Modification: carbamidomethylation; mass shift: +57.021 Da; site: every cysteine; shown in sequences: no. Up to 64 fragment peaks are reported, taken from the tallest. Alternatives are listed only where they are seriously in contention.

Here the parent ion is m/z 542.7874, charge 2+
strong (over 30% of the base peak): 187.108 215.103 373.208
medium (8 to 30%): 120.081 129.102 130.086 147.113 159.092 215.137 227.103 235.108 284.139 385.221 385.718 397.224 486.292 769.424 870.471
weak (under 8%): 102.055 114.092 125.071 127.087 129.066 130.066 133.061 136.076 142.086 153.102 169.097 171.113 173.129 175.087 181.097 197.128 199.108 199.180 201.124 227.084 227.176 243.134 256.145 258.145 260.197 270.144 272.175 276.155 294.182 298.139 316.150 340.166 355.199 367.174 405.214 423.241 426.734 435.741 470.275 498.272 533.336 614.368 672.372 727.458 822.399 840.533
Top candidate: DVTPWIPEK (0.99)
PTMs: none | Elemental formula: C51H77N11O15 | Theoretical neutral mass: 1083.5601 Da | Precursor mass error: +0.2 ppm | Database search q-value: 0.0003 | Observed mass: 1083.560 Da | Order not shown by the fragments: D1-V2
Ions assigned:
mz,ion
102.055,imm E
129.102,y1-H2O
130.086,y1-NH3
147.113,y1
159.092,imm W
171.113,internal TP-CO
173.129,internal VT-CO
181.097,internal TP-H2O
187.108,a2
199.108,internal TP
201.124,internal VT
215.103,b2
227.103,internal PE
256.145,internal PW-CO
258.145,y2-H2O
276.155,y2
284.139,internal PW
298.139,b3-H2O
316.150,b3
355.199,y3-H2O
373.208,y3
397.224,internal PWI
426.734,y7-H2O^2+
435.741,y7^2+
486.292,y4
498.272,internal TPWI
672.372,y5
769.424,y6
870.471,y7

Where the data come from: Proteolysis was carried out with trypsin. Spectra were recorded on Q Exactive HF using HCD fragmentation.